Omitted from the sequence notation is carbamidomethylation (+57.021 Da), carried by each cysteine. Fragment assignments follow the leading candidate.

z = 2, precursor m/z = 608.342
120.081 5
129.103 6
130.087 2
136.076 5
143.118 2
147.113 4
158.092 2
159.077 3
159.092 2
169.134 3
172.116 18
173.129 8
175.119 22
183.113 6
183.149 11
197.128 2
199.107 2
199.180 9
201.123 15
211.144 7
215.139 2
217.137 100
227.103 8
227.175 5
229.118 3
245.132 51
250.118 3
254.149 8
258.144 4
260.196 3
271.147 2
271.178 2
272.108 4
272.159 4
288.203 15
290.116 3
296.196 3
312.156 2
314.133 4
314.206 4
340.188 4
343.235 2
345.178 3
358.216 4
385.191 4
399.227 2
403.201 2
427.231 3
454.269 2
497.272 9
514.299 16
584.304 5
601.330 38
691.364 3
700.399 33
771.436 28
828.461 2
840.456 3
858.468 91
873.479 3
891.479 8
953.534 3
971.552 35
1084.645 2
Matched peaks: y1-NH3 158.092 | SA internal 159.077 | IS-CO internal 173.129 | y1 175.119 | IS-H2O internal 183.113 | PE-CO internal 199.107 | LI-CO internal 199.180 | IS internal 201.123 | a2 217.137 | PE internal 227.103 | LI internal 227.175 | b2 245.132 | ISA-H2O internal 254.149 | SAV internal 258.144 | y2-NH3 271.178 | ISA internal 272.159 | y2 288.203 | LIS-H2O internal 296.196 | SPE internal 314.133 | LIS internal 314.206 | PEI internal 340.188 | SAVS internal 345.178 | b3 358.216 | y4-NH3 497.272 | y4 514.299 | y5-NH3 584.304 | y5 601.330 | y6 700.399 | y7 771.436 | y8-H2O 840.456 | y8 858.468 | y9-H2O 953.534 | y9 971.552 | y10 1084.645
Match: MLISAVSPEIR
Confidence: 0.99
Could also be: none
PTMs: none
Elemental formula: C53H94N14O16S
Calculated mass: 1214.6693 Da
Bond coverage: 9 of 10
Measured neutral mass: 1214.669 Da

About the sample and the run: Sample conditions: run type: standard. The fragmentation method was HCD. The peptides are synthetic standards.